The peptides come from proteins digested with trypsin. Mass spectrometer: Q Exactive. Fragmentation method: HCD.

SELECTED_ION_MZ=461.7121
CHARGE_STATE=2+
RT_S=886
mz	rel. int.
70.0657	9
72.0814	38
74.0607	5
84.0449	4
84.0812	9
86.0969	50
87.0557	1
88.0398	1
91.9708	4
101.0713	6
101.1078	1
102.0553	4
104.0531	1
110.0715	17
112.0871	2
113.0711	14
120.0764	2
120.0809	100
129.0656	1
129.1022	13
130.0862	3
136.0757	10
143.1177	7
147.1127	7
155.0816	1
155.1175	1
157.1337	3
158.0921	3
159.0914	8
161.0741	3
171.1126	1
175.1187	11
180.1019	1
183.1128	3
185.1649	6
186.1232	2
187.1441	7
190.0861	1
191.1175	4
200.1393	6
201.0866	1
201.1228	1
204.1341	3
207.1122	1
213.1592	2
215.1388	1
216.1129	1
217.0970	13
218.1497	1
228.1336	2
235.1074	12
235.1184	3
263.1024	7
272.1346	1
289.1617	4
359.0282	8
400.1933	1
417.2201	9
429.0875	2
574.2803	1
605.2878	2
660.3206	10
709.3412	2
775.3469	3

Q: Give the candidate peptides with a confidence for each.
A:
#1 FDGWQNR	very likely

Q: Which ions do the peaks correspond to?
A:
mz,ion
84.04,Imm-Q-NH3
87.06,Imm-N
88.04,Imm-D
101.07,Imm-Q
112.09,Imm-R-NH3
120.08,Imm-F
158.09,y1-NH3
159.09,Imm-W
175.12,y1
235.11,a2
263.10,b2
272.13,y2-NH3
289.16,y2
400.19,y3-NH3
417.22,y3
660.32,y5
775.35,y6

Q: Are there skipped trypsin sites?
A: None were missed.

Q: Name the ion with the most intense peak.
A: You are looking at Imm-F at m/z 120.0809, which corresponds to the immonium ion of phenylalanine.